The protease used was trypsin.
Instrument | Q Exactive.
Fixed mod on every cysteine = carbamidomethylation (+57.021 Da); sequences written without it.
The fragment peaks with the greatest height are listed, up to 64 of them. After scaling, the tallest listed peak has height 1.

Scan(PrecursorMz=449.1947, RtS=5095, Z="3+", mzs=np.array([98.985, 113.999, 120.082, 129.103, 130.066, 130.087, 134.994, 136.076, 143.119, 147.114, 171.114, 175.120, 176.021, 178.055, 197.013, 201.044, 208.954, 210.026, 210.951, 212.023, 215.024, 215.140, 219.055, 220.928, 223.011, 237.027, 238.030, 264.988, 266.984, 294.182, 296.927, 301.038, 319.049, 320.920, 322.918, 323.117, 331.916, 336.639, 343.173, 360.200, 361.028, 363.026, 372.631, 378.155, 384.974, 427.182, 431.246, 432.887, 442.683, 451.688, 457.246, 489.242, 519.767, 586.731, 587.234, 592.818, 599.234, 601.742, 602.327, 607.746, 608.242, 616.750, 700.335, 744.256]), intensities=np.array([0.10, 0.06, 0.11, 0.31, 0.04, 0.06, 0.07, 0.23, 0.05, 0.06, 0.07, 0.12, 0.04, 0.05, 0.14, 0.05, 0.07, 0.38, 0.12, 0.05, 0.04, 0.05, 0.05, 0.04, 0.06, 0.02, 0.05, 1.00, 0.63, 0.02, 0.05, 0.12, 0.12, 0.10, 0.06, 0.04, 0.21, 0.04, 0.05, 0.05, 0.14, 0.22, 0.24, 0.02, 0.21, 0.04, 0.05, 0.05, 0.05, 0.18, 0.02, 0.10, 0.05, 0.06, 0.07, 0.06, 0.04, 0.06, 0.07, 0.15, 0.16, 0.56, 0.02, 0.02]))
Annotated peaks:
ion	m/z
immonium F	120.082
a2	143.119
b2	171.114
y1	175.120
y3-NH3	343.173
y3	360.200
y6++	378.155
y7-H2O++	442.683
y7++	451.688
y4	489.242
y5	602.327
y11-H2O++	607.746
y11-NH3++	608.242
y11++	616.750
b7	744.256
Likeliest peptide: IGASDFDIENAR + a calcium ion in place of two protons (+37.947 Da) (site open) [strong]
Precursor neutral mass: 1344.562 Da